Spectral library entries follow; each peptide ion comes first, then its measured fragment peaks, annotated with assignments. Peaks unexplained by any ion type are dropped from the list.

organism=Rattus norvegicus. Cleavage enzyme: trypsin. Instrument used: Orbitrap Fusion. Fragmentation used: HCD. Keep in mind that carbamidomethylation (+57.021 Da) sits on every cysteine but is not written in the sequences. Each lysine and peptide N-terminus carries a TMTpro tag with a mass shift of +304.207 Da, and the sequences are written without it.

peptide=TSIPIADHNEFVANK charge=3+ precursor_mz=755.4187
> 225.098 : 15 int(DH-CO)
> 252.109 : 11 int(HN)
> 253.093 : 8 int(DH)
> 305.214 : 38 whole tag
> 381.152 : 8 int(HNE)
> 391.161 : 8 int(NEF)
> 397.208 : 21 int(PIAD)
> 406.262 : 41 b1
> 451.320 : 54 y1
> 493.294 : 49 b2
> 565.363 : 39 y2
> 570.322 : 27 b8 2+
> 578.383 : 31 a3
> 588.367 : 16 b3-H2O
> 606.378 : 100 b3
> 627.343 : 44 b9 2+
> 636.400 : 78 y3
> 648.309 : 10 int(PIADHN)
> 691.865 : 75 b10 2+
> 735.468 : 33 y4
> 765.398 : 19 b11 2+
> 788.519 : 12 a5
> 816.515 : 15 b5
> 882.536 : 21 y5
> 887.552 : 13 b6
> 1002.578 : 56 b7
> 1011.579 : 12 y6
Probability correct: 99%

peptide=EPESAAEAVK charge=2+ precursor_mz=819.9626
> 305.214 : 26 whole tag
> 314.134 : 4 int(PES)
> 385.172 : 4 int(PESA)
> 406.262 : 41 a1
> 434.257 : 100 b1
> 451.320 : 62 y1
> 456.208 : 3 int(PESAA)
> 550.388 : 24 y2
> 621.425 : 23 y3
> 660.352 : 6 b3
> 747.384 : 5 b4
> 750.467 : 13 y4
> 889.458 : 8 b6
> 892.543 : 6 y6
> 979.572 : 7 y7
> 1018.500 : 19 b7
> 1089.535 : 12 b8
> 1188.605 : 10 b9
> 1205.670 : 38 y9
Probability correct: 99%

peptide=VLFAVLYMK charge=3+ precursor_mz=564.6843
> 120.081 : 33 immonium F
> 305.214 : 49 whole tag
> 376.288 : 29 a1
> 404.283 : 84 b1
> 451.320 : 83 y1
> 517.367 : 94 b2
> 664.435 : 100 b3
> 735.472 : 60 b4
Probability correct: 98%

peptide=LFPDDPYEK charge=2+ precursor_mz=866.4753
> 213.087 : 2 int(PD)
> 233.128 : 2 int(PY-CO)
> 261.123 : 2 int(PY)
> 305.214 : 34 whole tag
> 328.114 : 9 int(PDD)
> 390.166 : 5 int(PYE)
> 390.303 : 35 a1
> 418.298 : 100 b1
> 451.320 : 41 y1
> 475.182 : 5 int(FPDD)
> 537.372 : 17 a2
> 562.351 : 3 y2-H2O
> 565.367 : 47 b2
> 580.362 : 18 y2
> 588.229 : 2 int(PDDPY)
> 657.829 : 2 y8 2+
> 717.272 : 2 int(PDDPYE)
> 743.426 : 7 y3
> 777.446 : 13 b4
> 822.468 : 3 y4-H2O
> 840.478 : 94 y4
> 874.465 : 2 b5-H2O
> 892.473 : 44 b5
> 937.493 : 2 y5-H2O
> 955.505 : 13 y5
> 1070.534 : 2 y6
> 1152.591 : 1 b7
> 1167.585 : 22 y7
> 1281.633 : 2 b8
> 1314.654 : 9 y8
Probability correct: 99%

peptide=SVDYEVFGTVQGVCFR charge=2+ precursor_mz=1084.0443
> 120.081 : 7 immonium F
> 158.092 : 9 y1-NH3
> 175.119 : 30 y1
> 280.111 : 11 int(CF-CO)
> 285.155 : 9 int(VQG)
> 288.134 : 7 int(FGT-H2O)
> 293.113 : 7 int(YE)
> 305.161 : 10 y2-NH3
> 305.214 : 25 whole tag
> 306.144 : 5 int(FGT)
> 308.106 : 5 int(CF)
> 317.128 : 8 int(GVC)
> 322.187 : 11 y2
> 364.251 : 20 a1
> 392.246 : 74 b1
> 463.320 : 12 a2
> 465.191 : 28 y3-NH3
> 473.304 : 4 b2-H2O
> 482.218 : 15 y3
> 491.315 : 19 b2
> 507.208 : 10 int(VDYE)
> 581.286 : 6 y4
> 606.341 : 100 b3
> 621.281 : 6 y5-NH3
> 638.307 : 24 y5
> 741.410 : 7 a4
> 749.340 : 10 y6-NH3
> 766.366 : 21 y6
> 769.404 : 29 b4
> 865.434 : 14 y7
> 870.452 : 11 a5
> 898.446 : 78 b5
> 966.481 : 9 y8
> 969.522 : 8 a6
> 997.515 : 44 b6
> 1023.503 : 43 y9
> 1075.038 : 10 precursor-H2O 2+
> 1144.582 : 14 b7
> 1170.571 : 50 y10
> 1201.605 : 7 b8
> 1269.640 : 44 y11
> 1284.643 : 6 b9-H2O
> 1302.655 : 5 b9
> 1383.712 : 5 b10-H2O
> 1398.682 : 18 y12
> 1561.745 : 67 y13
> 1676.772 : 15 y14
> 1775.840 : 10 y15
Probability correct: 99%

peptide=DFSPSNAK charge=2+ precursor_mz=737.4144
> 305.215 : 60 whole tag
> 392.247 : 12 a1
> 420.241 : 99 b1
> 451.320 : 100 y1
> 522.357 : 30 y2
> 539.315 : 16 a2
> 567.310 : 36 b2
> 626.346 : 17 a3
> 636.332 : 12 b3-H2O
> 636.400 : 15 y3
> 654.342 : 62 b3
> 723.432 : 10 y4
> 820.484 : 66 y5
> 838.428 : 8 b5
> 907.516 : 14 y6
> 952.468 : 18 b6
> 1023.507 : 14 b7
> 1054.585 : 16 y7
Probability correct: 99%